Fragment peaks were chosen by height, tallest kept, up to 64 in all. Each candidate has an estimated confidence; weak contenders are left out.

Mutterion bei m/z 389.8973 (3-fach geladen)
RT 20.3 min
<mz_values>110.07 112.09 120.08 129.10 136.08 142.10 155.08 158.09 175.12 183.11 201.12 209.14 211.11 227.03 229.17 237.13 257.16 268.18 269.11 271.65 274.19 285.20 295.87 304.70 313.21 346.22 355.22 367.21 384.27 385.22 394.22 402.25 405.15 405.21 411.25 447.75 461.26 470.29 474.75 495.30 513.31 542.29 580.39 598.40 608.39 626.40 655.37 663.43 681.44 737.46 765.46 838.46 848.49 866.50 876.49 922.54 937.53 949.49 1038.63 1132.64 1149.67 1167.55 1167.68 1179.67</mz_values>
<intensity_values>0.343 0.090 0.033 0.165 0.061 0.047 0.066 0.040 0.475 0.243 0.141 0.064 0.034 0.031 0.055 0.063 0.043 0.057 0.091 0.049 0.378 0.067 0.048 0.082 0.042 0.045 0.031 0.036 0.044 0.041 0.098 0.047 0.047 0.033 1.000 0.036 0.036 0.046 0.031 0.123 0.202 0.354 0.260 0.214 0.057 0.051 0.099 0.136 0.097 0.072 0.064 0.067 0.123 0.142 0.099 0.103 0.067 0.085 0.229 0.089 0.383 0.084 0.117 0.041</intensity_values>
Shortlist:
* EVRKLMHVR: 0.99
Chemical formula: C50H90N18O12S
Monoisotopic mass: 1166.6706 Da
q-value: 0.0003
Protein's organism: Homo sapiens
Observed mass: 1166.670 Da
Matched peaks: 110.07 -> imm. H; 112.09 -> imm. R-NH3; 158.09 -> y1-NH3; 175.12 -> y1; 201.12 -> a2; 209.14 -> HV-CO internal; 211.11 -> b2-H2O; 237.13 -> HV internal; 257.16 -> b4^2; 269.11 -> MH internal; 271.65 -> y4^2; 274.19 -> y2; 285.20 -> RK internal; 304.70 -> b5-H2O^2; 367.21 -> b3-H2O; 384.27 -> VRK internal; 385.22 -> b3; 394.22 -> y3-NH3; 411.25 -> y3; 447.75 -> b7^2; 470.29 -> y7^2; 495.30 -> b4-H2O; 513.31 -> b4; 542.29 -> y4; 598.40 -> a5; 608.39 -> b5-H2O; 626.40 -> b5; 655.37 -> y5; 876.49 -> b7-H2O; 922.54 -> y7-NH3; 1038.63 -> y8; 1167.68 -> prec

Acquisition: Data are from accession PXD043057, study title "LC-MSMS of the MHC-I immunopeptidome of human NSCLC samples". The sample analysed here came from Homo sapiens. Conditions of this sample: material: lung tumor tissue; clinical group: non-small cell lung carcinoma; extract: MHC class I immunoprecipitation (W6/32), eluted peptides. The peptides went into the measurement without being digested by a protease. Acquisition instrument: orbitrap.